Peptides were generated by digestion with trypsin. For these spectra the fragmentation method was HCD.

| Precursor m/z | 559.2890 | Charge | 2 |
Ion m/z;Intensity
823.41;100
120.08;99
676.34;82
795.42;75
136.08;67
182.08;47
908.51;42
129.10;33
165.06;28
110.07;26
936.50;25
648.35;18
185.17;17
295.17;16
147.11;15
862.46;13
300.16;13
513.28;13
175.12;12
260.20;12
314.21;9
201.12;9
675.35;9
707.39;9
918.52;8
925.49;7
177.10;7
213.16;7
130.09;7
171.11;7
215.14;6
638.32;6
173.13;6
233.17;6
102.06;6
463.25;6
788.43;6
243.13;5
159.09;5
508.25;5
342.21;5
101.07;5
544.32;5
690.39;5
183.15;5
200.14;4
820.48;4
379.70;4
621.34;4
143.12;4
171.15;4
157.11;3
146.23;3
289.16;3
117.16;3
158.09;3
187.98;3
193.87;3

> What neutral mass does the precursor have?
With 1.00728 as the proton mass, (m/z − 1.00728) × 2 = 1116.563 Da.

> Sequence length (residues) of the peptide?
Length: 9 residues.

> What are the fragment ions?
F immonium: 120.08
Y immonium: 136.08
y1: 182.08
y2: 295.17
b5: 513.28
a6: 648.35
b6: 676.34
a7: 795.42
b7: 823.41
a8: 908.51
b8: 936.50

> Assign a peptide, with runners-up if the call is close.
* RPTSAYFLY (confidence 0.90)

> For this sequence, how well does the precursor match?
theoretical_mz=559.2875; error=+2.7 ppm.

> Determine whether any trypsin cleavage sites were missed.
Zero missed sites.

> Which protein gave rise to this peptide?
ARS-binding factor 2, mitochondrial (ABF2, Q02486), residues 45 to 53.

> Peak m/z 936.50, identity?
m/z 936.50 represents b8, namely the first 8 residues (RPTSAYFL), charge 1+.